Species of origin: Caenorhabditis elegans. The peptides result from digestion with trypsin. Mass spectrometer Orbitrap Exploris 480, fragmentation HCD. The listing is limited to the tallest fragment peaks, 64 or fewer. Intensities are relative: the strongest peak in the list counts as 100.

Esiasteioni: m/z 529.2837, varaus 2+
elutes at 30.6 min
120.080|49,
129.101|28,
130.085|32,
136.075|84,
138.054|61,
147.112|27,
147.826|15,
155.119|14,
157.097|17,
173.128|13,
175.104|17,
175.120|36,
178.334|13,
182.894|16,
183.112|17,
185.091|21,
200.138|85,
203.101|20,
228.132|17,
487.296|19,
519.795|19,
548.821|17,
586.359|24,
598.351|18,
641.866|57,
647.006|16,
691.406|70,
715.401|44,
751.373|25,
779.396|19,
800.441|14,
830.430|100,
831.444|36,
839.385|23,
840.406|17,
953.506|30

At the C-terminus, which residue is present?
Arginine (R).

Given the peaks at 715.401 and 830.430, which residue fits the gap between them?
A residue mass of 115.027, that of aspartate (D), matches the observed gap of 115.029.

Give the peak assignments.
175.120: y1; 487.296: y4; 586.359: y5; 715.401: y6; 830.430: y7; 228.132: b2; 200.138: a2

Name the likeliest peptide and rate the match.
NLDEVQALR
Assignment confidence: 0.99

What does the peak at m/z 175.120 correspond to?
That peak, m/z 175.120, is y1: the last residue (R), charge 1+.

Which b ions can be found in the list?
b2.

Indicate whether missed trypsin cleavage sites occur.
None were missed.

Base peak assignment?
Peak at m/z 830.430, assigned y7: the last 7 residues (DEVQALR), charge 1+.